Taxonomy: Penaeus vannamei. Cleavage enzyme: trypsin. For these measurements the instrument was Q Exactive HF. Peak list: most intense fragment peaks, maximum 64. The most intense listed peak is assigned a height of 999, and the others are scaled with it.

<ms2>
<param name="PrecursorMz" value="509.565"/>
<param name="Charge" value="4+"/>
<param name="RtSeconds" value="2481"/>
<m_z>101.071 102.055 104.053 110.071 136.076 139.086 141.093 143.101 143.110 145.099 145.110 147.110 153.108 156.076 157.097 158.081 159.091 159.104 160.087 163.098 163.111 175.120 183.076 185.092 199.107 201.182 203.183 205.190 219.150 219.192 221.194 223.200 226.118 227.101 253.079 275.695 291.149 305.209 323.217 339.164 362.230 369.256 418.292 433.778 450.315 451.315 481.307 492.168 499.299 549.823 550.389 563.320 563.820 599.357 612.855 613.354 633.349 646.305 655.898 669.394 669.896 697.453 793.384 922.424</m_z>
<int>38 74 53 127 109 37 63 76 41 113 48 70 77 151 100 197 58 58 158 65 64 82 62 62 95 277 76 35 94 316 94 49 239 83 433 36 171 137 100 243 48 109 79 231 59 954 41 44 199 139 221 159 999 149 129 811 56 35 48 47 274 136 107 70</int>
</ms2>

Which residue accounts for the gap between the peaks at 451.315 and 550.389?
The gap comes to 99.074. The residue that fits is valine (V), residue mass 99.068.

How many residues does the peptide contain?
It has 9 residues.

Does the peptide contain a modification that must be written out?
Yes, it bears an iTRAQ 8-plex tag on the N-terminus, an iTRAQ 8-plex tag on K1 and an iTRAQ 8-plex tag on K9.

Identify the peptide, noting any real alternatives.
[+304.2054]-K[+304.2054]EMEVIFVK[+304.2054], 0.99

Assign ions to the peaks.
102.055 E immonium | 104.053 M immonium | 275.695 y2++ | 305.209 intact tag | 369.256 b1++ | 433.778 b2++ | 451.315 y1 | 499.299 b3++ | 550.389 y2 | 563.820 b4++ | 613.354 b5++ | 669.896 b6++ | 697.453 y3

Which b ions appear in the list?
b1, b2, b3, b4, b5 and b6.

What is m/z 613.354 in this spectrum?
The ion b5++ gives the peak at m/z 613.354; it corresponds to the first 5 residues (KEMEV), charge 2+.

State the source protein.
Laminin subunit beta-1 (C7M84_007646, A0A423TBN1), residues 1586 to 1594.

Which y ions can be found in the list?
y1, y2 and y3.